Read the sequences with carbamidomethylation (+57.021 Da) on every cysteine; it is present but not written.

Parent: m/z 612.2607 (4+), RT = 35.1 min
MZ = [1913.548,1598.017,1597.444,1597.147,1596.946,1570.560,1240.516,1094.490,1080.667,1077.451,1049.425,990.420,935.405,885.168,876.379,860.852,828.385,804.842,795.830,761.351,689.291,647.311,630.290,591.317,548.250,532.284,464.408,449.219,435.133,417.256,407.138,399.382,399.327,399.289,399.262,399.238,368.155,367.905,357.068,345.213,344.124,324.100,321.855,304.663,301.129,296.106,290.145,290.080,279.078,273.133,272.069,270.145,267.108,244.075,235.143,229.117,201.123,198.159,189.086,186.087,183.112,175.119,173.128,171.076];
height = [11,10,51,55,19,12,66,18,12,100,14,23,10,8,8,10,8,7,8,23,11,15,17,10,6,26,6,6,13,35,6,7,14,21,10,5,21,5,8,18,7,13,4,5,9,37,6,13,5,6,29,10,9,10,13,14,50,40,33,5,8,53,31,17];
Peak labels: y1 +R 175.12; y3 +NK 417.26; y4 +D 532.28; y5 +D 647.31; y6 +N 761.35; y7 +D 876.38; y8 +N 990.42; y9 +S 1077.45; y10 +Y 1240.52; y11²⁺ +H 689.29; y15²⁺ 935.41; b2 +ST 189.09; y13-NH3²⁺ 795.83; b2-H2O 171.08; b3-H2O 270.15; internal-TEH 368.16
Top hit: STVECYVTEHYSNDNDDNKR
Posterior probability: 99%
PTMs: only the fixed ones
Molecular formula: C99H148N30O41S
Monoisotopic mass: 2445.0139 Da
Explained intensity: 40%
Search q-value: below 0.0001
Source protein: Putative rhoptry associated membrane antigen (A0A3Q0KHA7)
Location: 581-600
Taxon: Schistosoma mansoni
Measured neutral mass: 2445.014 Da

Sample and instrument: This one is from Schistosoma mansoni. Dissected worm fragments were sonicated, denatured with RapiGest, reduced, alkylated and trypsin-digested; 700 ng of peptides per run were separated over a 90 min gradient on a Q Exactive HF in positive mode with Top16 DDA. Experimental condition: material: esophageal fragment of adult worm; time: adult, 45 days after mouse infection. Proteins were proteolysed with trypsin. The spectra were recorded on Q Exactive HF.